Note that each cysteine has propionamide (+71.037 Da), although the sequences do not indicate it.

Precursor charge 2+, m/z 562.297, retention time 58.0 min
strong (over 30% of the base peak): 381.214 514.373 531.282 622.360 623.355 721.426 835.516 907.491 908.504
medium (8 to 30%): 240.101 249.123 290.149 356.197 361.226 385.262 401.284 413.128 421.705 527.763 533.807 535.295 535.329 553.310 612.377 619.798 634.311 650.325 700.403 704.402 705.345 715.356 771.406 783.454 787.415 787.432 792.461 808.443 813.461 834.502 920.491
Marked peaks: y(3) = 381.214, y(5) = 622.360, y(6) = 721.426, y(7) = 834.502, y(6)-17 = 704.402
Peptide candidates:
  DCLVLQSFK | 99%
Chemical formula: C50H82N12O15S | Theoretical neutral mass: 1122.5743 Da | Explained intensity: 25% | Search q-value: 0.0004 | Neutral mass: 1122.579 Da | Residues whose order the peaks leave open: D1-C2, L5-Q6, S7-K9

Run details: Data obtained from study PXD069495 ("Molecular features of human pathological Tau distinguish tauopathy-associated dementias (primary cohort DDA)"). Origin (species): Homo sapiens. Sample conditions: material: cerebral cortex; clinical group: chronic traumatic encephalopathy; extract: sarkosyl-insoluble fraction. Enzymatic digestion was performed using trypsin. The data come from timsTOF Pro.